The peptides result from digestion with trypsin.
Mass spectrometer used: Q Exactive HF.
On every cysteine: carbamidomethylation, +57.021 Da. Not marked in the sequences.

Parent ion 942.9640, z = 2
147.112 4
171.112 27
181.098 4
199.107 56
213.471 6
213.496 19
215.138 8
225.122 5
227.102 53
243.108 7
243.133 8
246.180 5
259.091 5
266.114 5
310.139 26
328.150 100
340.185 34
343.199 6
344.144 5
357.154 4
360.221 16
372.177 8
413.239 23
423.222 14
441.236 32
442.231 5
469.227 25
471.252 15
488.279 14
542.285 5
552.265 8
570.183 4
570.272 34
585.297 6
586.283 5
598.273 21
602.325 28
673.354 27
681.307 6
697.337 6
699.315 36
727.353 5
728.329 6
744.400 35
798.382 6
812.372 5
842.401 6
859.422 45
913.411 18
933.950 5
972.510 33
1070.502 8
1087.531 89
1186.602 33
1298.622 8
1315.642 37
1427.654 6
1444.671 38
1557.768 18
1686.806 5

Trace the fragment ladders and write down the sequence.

The precursor, m/z 942.9640 with charge state 2+, has neutral mass 1883.913 Da.

y-ion series, C-terminus onward, starting at 19.018 (water plus a proton):
y1 147.112: +128.094 = K
y2 246.180: +99.068 = V
y3 360.221: +114.041 = N
y4 488.279: +128.058 = Q
y5 602.325: +114.046 = N
y6 673.354: +71.029 = A
y7 744.400: +71.046 = A
y8 859.422: +115.022 = D
y9 972.510: +113.088 = L/I
y10 1087.531: +115.021 = D
y11 1186.602: +99.071 = V
y12 1315.642: +129.040 = E
y13 1444.671: +129.029 = E
y14 1557.768: +113.097 = L/I
y15 1686.806: +129.038 = E
The whole peptide (MH+) lies 198.11 above the last y ion, matching a gap consistent with P + T

b series, N-terminal residue first, counted from a proton (1.007):
b2 199.107: +198.100 = a gap consistent with P + T
b3 328.150: +129.043 = E
b4 441.236: +113.086 = L/I
b5 570.272: +129.036 = E
b6 699.315: +129.043 = E
b7 798.382: +99.067 = V
b8 913.411: +115.029 = D

These singly charged ions give only part of the sequence: {198.100}ELEEVDLDAANQNVK. Mass does not tell L from I, so L stands for either.

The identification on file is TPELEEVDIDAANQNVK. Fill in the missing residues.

TP weighs 198.100, for the gap of 198.100.
Whole peptide: calculated 1883.911 Da, measured 1883.913.

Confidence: near certain
Peak annotations:
147.112  y1
171.112  a2
181.098  b2-H2O
199.107  b2
215.138  int. EL-CO
225.122  int. EL-H2O
227.102  int. PE
243.108  int. NQ
243.133  int. EL
246.180  y2
259.091  int. EE
310.139  b3-H2O
328.150  b3
340.185  int. PEL
343.199  y3-NH3
344.144  int. EVD
360.221  y3
372.177  int. ELE
413.239  a4
423.222  b4-H2O
441.236  b4
469.227  int. PELE
471.252  y4-NH3
488.279  y4
552.265  b5-H2O
570.272  b5
585.297  y5-NH3
598.273  int. PELEE
602.325  y5
673.354  y6
681.307  b6-H2O
697.337  int. PELEEV
699.315  b6
744.400  y7
798.382  b7
842.401  y8-NH3
859.422  y8
913.411  b8
933.950  prec-H2O 2+
972.510  y9
1070.502  y10-NH3
1087.531  y10
1186.602  y11
1298.622  y12-NH3
1315.642  y12
1427.654  y13-NH3
1444.671  y13
1557.768  y14
1686.806  y15